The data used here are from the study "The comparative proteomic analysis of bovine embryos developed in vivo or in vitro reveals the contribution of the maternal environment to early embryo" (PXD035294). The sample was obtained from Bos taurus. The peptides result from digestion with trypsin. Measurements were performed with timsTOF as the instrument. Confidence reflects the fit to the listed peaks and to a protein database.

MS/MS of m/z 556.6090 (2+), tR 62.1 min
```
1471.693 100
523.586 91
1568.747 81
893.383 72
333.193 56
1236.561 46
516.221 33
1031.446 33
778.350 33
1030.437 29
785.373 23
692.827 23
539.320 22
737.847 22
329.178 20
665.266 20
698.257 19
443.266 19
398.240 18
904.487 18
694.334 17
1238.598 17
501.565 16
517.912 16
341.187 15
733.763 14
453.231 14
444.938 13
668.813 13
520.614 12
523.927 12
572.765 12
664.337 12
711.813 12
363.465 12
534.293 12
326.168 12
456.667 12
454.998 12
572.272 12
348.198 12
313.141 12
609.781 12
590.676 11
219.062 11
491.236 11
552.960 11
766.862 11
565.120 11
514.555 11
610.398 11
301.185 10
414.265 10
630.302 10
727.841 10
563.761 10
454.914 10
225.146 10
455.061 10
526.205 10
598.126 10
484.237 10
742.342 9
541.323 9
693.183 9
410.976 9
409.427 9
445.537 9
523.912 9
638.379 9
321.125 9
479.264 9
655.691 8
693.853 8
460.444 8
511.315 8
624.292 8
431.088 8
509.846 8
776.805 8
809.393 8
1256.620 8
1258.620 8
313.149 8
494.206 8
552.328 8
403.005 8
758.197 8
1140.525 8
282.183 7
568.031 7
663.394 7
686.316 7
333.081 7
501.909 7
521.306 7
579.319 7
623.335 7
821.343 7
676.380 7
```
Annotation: none made
Interpretation: no confident match
Observed mass: 1111.203 Da
Some peaks fit a peptide that may have been co-isolated: VPSGALIHDIC[Carbamidomethyl]GDWK (3+), giving 333.19: y2; 778.35: y6; 893.38: y7; 1030.44: y8; 1471.69: y13; 1568.75: y14